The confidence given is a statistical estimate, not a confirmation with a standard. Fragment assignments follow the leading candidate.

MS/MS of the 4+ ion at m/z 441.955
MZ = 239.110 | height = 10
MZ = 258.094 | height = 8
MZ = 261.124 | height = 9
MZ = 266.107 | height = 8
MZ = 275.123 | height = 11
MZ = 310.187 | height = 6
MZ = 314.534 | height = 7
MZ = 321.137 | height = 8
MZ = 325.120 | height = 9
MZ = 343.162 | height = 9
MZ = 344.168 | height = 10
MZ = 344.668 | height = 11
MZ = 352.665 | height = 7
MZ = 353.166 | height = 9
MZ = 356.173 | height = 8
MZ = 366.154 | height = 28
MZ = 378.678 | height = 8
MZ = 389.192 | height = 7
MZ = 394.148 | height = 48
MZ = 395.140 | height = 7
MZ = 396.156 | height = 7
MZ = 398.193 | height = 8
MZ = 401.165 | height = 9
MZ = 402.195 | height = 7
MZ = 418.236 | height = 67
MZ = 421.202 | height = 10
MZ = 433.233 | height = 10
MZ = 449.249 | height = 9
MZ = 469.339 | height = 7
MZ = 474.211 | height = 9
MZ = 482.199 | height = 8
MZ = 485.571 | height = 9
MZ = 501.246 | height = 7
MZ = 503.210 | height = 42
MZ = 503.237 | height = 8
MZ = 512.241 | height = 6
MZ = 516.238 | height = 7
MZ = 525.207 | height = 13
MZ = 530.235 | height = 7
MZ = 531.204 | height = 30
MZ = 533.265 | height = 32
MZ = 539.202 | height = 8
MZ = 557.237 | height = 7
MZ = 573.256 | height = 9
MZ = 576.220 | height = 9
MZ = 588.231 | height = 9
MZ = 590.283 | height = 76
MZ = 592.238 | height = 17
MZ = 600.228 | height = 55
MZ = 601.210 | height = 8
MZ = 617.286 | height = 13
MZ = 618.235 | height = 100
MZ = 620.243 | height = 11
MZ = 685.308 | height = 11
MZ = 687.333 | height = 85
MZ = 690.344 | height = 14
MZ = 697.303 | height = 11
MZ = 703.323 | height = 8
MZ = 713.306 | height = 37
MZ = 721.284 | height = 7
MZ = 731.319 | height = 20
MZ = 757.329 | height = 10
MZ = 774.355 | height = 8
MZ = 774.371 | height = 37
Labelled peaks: nothing assigned
Suggested sequence: unidentified
Precursor neutral mass: 1763.791 Da

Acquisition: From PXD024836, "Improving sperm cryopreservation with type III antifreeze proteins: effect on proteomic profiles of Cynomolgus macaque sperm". The proteins had been digested by trypsin. These spectra were measured on timsTOF Pro.